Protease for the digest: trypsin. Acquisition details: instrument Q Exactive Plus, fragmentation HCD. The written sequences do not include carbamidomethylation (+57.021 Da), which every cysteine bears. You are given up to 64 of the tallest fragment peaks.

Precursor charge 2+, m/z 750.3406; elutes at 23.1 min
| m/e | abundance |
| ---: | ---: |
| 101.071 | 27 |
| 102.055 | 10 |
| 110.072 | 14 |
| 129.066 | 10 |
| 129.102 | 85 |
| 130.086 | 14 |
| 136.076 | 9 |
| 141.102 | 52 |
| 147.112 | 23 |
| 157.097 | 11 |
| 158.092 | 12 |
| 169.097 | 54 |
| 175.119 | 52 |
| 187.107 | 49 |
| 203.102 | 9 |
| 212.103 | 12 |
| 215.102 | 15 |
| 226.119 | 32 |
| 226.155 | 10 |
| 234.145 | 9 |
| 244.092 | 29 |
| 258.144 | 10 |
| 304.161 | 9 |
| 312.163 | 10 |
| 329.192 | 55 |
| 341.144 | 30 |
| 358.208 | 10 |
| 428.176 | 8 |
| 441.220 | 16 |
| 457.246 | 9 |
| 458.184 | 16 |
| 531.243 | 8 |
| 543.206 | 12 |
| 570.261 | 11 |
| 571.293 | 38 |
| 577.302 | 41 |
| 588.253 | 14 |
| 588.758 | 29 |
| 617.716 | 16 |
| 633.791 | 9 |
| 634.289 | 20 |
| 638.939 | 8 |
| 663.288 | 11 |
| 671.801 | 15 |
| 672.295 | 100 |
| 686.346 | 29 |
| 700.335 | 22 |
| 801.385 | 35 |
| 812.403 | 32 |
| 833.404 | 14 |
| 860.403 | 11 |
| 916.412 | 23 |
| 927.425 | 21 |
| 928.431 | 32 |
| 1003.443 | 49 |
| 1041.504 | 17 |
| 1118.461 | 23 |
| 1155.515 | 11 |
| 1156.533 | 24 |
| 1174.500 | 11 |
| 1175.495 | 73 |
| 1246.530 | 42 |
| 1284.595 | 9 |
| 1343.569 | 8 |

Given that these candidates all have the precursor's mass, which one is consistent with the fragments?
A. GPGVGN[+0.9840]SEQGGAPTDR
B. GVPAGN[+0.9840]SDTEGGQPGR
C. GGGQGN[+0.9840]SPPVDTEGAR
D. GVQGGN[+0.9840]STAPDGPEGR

B: GVPAGN[+0.9840]SDTEGGQPGR. Matched b and y fragment ions: 4 for A, 15 for B, 1 for C and 4 for D.

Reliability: high
Interpreted peaks: 101.071 is Imm-Q, 102.055 is Imm-E, 129.066 is internal-AG, 129.102 is a2, 141.102 is internal-PA-CO, 157.097 is b2, 158.092 is y1-NH3, 169.097 is internal-PA, 175.119 is y1, 226.119 is internal-QP, 226.155 is a3, 244.092 is internal-AGN[+0.9840], 312.163 is y3-NH3, 329.192 is y3, 341.144 is internal-PAGN[+0.9840], 428.176 is internal-PAGN[+0.9840]S, 457.246 is y4, 543.206 is internal-PAGN[+0.9840]SD, 571.293 is y6, 588.253 is y12 2+, 663.288 is y14-H2O 2+, 672.295 is y14 2+, 700.335 is y7, 801.385 is y8, 916.412 is y9, 1003.443 is y10, 1118.461 is y11, 1175.495 is y12, 1246.530 is y13, 1343.569 is y14